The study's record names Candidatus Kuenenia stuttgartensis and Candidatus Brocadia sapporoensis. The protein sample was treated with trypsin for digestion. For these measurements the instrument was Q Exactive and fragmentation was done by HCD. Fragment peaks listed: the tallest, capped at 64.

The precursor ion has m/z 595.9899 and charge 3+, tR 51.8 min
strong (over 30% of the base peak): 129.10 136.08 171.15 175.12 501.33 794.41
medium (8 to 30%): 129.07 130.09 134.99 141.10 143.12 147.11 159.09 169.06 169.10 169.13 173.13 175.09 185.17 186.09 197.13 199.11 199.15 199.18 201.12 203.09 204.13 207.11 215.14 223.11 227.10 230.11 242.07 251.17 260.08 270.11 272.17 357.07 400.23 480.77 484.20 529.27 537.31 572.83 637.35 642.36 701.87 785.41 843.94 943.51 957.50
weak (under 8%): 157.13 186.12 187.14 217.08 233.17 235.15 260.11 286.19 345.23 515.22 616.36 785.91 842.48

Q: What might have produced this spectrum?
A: {"VVGQEEAISAVSN(+0.98)GIRR": "firm"}

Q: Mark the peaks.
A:
171.15 → a2
794.41 → y15^2
175.12 → y1
501.33 → y4
637.35 → y12^2
199.15 → b2
572.83 → y11^2
701.87 → y13^2
251.17 → y4^2
480.77 → y9^2
843.94 → y16^2
537.31 → y10^2
943.51 → y9-NH3
785.41 → y15-H2O^2
616.36 → y5
785.91 → y15-NH3^2

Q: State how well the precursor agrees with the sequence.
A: Using the theoretical m/z of 595.9866, one obtains an error of +5.5 ppm.